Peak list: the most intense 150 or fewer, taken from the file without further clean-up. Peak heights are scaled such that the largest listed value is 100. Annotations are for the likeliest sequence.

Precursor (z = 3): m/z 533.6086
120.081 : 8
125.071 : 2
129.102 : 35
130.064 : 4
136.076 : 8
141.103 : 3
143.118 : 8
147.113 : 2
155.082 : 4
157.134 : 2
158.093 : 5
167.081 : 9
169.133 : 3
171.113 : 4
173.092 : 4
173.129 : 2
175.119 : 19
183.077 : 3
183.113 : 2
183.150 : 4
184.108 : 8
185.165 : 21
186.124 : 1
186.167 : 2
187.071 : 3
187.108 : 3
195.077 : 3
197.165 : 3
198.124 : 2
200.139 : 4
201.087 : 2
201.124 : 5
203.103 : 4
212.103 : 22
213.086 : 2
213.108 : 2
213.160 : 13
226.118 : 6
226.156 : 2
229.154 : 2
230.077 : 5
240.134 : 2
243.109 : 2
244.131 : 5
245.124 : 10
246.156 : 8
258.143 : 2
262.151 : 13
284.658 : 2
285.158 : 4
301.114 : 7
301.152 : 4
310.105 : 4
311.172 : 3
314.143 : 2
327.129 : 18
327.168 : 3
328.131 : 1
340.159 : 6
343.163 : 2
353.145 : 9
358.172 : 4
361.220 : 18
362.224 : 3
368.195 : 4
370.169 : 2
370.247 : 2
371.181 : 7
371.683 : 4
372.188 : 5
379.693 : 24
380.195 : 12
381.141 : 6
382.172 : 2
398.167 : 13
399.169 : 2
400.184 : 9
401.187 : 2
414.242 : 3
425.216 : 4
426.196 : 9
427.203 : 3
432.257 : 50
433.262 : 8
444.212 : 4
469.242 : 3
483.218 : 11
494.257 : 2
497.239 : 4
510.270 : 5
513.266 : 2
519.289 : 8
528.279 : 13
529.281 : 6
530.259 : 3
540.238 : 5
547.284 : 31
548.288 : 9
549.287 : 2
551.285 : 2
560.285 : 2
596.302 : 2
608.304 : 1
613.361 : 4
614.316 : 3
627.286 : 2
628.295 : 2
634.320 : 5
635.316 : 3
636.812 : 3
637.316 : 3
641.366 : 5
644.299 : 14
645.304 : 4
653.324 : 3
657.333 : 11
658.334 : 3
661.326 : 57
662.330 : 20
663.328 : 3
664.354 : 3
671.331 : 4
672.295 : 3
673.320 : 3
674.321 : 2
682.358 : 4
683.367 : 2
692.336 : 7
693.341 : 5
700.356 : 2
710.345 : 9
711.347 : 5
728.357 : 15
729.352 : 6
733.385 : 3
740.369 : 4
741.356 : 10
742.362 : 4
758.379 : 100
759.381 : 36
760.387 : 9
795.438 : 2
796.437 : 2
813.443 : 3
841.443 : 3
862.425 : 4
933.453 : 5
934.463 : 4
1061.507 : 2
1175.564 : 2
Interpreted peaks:
- 143.118: int. GL-CO
- 158.093: y1-NH3
- 171.113: int. GL
- 173.092: a2
- 175.119: y1
- 183.077: b2-H2O
- 184.108: int. PN-CO
- 187.071: int. DA
- 187.108: int. VS
- 200.139: int. AK
- 201.087: b2
- 212.103: int. PN
- 213.108: int. PN 13C
- 230.077: int. ND
- 240.134: int. AVS-H2O
- 244.131: int. KD
- 245.124: y2-NH3
- 258.143: int. AVS
- 262.151: y2
- 285.158: int. GLGG
- 301.114: int. NDA
- 301.152: int. KDG
- 311.172: b3-H2O
- 327.129: int. PND
- 327.168: b7-H2O 2+
- 328.131: int. PND 13C
- 343.163: int. DGLG
- 361.220: y3
- 362.224: y3 13C
- 371.181: y7-NH3 2+
- 371.683: y7-NH3 2+ 13C
- 372.188: int. AKDG
- 379.693: y7 2+
- 380.195: y7 2+ 13C
- 398.167: int. PNDA
- 399.169: int. PNDA 13C
- 400.184: int. NDAV
- 401.187: int. NDAV 13C
- 414.242: y4-H2O
- 426.196: b4-H2O
- 427.203: b4-H2O 13C
- 432.257: y4
- 433.262: y4 13C
- 444.212: b4
- 483.218: b5-H2O
- 497.239: int. PNDAV
- 530.259: y5-NH3
- 547.284: y5
- 548.288: y5 13C
- 549.287: y5 13C2
- 596.302: b6-H2O
- 614.316: b6
- 644.299: y6-NH3
- 645.304: y6-NH3 13C
- 653.324: b7-H2O
- 661.326: y6
- 662.330: y6 13C
- 663.328: y6 13C2
- 671.331: b7
- 710.345: b8-H2O
- 711.347: b8-H2O 13C
- 728.357: b8
- 740.369: y7-H2O
- 741.356: y7-NH3
- 742.362: y7-NH3 13C
- 758.379: y7
- 759.381: y7 13C
- 760.387: y7 13C2
- 813.443: a9
- 841.443: b9
Suggested sequence: EAKDGLGGIPNDAVSR
Assignment confidence: near certain
Modified residues: none | Calculated monoisotopic mass: 1597.8060 Da | Mass error: -1.3 ppm | Explained intensity: 67% | Bonds covered: 12 of 15 | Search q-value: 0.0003 | Precursor neutral mass: 1597.804 Da | Order not shown by the fragments: E1-A2, K3-D4, G5-L6

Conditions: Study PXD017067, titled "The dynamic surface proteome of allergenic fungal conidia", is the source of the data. The sample: organism: Alternaria alternata; material: resting conidia. The protein sample was treated with trypsin for digestion. MS used: Q Exactive.